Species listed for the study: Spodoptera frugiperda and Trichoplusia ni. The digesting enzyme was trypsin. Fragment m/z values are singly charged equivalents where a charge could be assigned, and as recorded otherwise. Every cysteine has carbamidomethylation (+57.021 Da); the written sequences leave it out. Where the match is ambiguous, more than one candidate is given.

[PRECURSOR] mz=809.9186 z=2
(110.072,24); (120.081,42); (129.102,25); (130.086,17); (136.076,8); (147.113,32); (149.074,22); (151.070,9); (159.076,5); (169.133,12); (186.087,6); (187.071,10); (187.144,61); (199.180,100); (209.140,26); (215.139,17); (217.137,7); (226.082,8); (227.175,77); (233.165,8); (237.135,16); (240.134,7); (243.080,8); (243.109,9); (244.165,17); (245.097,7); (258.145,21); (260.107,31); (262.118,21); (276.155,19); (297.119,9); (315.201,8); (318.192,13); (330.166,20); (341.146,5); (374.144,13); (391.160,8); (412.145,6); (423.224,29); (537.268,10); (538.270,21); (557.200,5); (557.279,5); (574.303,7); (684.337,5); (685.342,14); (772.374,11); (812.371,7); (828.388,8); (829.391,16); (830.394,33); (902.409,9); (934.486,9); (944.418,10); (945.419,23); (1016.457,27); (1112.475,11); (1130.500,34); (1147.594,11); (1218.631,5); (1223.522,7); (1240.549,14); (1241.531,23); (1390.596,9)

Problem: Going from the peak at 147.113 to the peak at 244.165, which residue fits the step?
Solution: Delta = 97.052; match: proline (P) (residue mass 97.053).

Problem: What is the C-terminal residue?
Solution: Lysine (K).

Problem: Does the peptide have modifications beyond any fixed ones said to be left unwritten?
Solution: No reportable modification.

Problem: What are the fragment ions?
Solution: [(147.113, "y1"), (244.165, "y2"), (315.201, "y3"), (574.303, "y5"), (934.486, "y8"), (1147.594, "y11"), (1218.631, "y12"), (215.139, "b2"), (330.166, "b3"), (129.102, "y1-18"), (130.086, "y1-17"), (557.279, "y5-17"), (187.144, "a2"), (186.087, "AGG internal"), (120.081, "immonium F")]

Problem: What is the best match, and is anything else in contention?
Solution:
* TIDAAGGVFNVQMAPK (confidence 99%)